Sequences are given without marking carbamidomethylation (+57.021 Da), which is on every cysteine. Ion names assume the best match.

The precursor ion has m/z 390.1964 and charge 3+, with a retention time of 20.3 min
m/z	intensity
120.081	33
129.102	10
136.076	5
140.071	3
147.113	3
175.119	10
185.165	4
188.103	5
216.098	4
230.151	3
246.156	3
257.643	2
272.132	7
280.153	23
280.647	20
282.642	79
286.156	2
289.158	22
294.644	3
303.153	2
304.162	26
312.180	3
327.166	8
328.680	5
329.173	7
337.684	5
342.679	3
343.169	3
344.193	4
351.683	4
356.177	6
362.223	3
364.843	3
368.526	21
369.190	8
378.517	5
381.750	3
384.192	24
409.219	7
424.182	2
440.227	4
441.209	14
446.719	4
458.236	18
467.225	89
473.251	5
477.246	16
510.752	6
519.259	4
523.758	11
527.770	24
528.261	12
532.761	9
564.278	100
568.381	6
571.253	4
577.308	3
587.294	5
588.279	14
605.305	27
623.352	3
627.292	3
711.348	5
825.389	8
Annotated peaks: 175.119 is y1 +R, 304.162 is y2 +E, 467.225 is y3 +Y, 564.278 is y4 +P, 282.642 is y4^2, 711.348 is y5 +F, 356.177 is y5^2, 825.389 is y6 +N, 477.246 is y7^2 +K, 527.770 is y8^2 +T, 216.098 is b2 +NT, 344.193 is b3 +K, 458.236 is b4 +N, 605.305 is b5 +F, 303.153 is b5^2, 351.683 is b6^2 +P, 519.259 is y8-17^2, 327.166 is b3-17, 440.227 is b4-18, 441.209 is b4-17, 587.294 is b5-18, 588.279 is b5-17, 294.644 is b5-17^2, 342.679 is b6-18^2, 343.169 is b6-17^2, 188.103 is a2, 577.308 is a5, 384.192 is parent-18^3, 230.151 is internal TK, 120.081 is F immonium, 136.076 is Y immonium
Candidates, best first:
* NTKNFPYER: near certain, 99%
Modified residues: none | Formula: C52H77N15O16 | Precursor error: +0.1 ppm | Share of listed intensity explained: 70% | Precursor neutral mass: 1167.567 Da | Order not fixed by the main ion series: none

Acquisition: Experimental condition: run type: standard. Spectra were acquired by HCD fragmentation. Sample: chemically synthesised peptides.